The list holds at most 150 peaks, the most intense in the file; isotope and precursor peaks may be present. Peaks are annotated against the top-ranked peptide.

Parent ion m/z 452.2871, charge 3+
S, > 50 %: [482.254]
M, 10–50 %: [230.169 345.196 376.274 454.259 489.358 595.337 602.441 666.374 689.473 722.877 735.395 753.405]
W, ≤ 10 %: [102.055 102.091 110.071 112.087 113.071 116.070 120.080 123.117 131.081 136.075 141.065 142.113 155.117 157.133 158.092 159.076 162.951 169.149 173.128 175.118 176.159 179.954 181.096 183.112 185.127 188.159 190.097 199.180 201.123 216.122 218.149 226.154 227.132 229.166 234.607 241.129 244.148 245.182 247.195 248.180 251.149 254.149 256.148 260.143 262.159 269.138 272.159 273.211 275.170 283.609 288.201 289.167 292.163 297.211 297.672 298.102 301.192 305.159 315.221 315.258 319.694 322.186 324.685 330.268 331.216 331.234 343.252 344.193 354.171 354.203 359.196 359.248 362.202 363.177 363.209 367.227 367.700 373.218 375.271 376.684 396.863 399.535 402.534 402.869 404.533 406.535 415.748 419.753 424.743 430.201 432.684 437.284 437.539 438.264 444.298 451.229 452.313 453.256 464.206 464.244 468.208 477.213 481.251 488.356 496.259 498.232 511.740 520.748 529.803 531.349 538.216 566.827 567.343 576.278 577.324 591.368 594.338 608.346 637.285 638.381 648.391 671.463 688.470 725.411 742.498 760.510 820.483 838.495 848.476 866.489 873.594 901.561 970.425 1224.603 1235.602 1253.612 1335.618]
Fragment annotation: 376.27: y1; 489.36: y2; 245.18: y2(2+); 602.44: y3; 689.47: y4; 760.51: y5; 873.59: y6; 345.20: b1; 482.25: b2; 595.34: b3; 666.37: b4; 753.41: b5; 866.49: b6; 359.25: y1-NH3; 671.46: y4-H2O; 742.50: y5-H2O; 464.24: b2-H2O; 577.32: b3-H2O; 289.17: b3-H2O(2+); 324.69: b4-H2O(2+); 735.40: b5-H2O; 848.48: b6-H2O; 424.74: b6-H2O(2+); 454.26: a2; 567.34: a3; 638.38: a4; 725.41: a5; 838.50: a6; 131.08: internal AS-CO; 141.07: internal AS-H2O; 157.13: internal LA-CO; 159.08: internal AS; 173.13: internal SL-CO; 183.11: internal SL-H2O; 185.13: internal LA; 201.12: internal SL; 251.15: internal HL; 254.15: internal LAS-H2O; 272.16: internal LAS; 322.19: internal HLA; 110.07: imm H; 230.17: whole tag
Interpretation: [+229.1629]-DHLASLLK[+229.1629]
Certainty: 0.99
Not ruled out: none found
Molecular formula: C56[13C]8H109N13[15N]2O16; Calculated mass: 1353.8386 Da; Intensity explained: 76%; Backbone bonds with an ion: 7 of 7; Precursor neutral mass: 1353.839 Da; Residues the ladder does not order: none

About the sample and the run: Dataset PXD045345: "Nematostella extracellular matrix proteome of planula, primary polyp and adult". The biological material was derived from Nematostella vectensis. Sample details: material: decellularized mesoglea (extracellular matrix). The sample was digested using trypsin. Tandem mass spectra were obtained on Q Exactive.